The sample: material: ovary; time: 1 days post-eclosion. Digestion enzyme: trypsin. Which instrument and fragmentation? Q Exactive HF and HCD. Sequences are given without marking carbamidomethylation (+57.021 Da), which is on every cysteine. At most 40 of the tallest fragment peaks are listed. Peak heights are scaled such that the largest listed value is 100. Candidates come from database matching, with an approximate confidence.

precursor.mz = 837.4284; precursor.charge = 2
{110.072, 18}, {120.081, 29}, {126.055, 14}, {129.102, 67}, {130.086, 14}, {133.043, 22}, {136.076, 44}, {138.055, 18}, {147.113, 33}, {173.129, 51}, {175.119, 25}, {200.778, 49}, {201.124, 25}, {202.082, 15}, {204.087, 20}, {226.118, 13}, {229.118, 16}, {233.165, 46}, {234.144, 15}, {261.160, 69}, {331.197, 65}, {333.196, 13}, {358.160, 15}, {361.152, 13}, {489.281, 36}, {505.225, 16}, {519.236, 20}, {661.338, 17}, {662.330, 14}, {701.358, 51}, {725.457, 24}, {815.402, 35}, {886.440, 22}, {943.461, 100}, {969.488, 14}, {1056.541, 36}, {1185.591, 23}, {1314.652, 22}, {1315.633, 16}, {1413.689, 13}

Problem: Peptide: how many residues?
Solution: A total of 15 residues.

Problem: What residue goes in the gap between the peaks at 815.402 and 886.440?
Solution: Measured gap 71.038 versus residue mass 71.037: a match to alanine (A).

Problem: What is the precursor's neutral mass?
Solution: 1672.842 Da = 2 × (m/z − 1.00728).

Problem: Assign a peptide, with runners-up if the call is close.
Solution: IFVEELGANPDTNVR
Chance of being right: 99%
Alternative assignments: none

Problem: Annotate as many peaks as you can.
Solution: 120.081 is F immonium; 175.119 is y1; 201.124 is VE-CO internal; 229.118 is VE internal; 233.165 is a2; 261.160 is b2; 358.160 is VEE internal; 489.281 is y4; 701.358 is y6; 815.402 is y7; 886.440 is y8; 943.461 is y9; 1056.541 is y10; 1185.591 is b11; 1413.689 is y13

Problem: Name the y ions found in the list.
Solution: y1, y4, y6, y7, y8, y9, y10 and y13.

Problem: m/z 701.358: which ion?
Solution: Identity of m/z 701.358: y6 - the last 6 residues (PDTNVR), charge 1+.

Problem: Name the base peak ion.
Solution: At m/z 943.461: y9, corresponding to the last 9 residues (GANPDTNVR), charge 1+.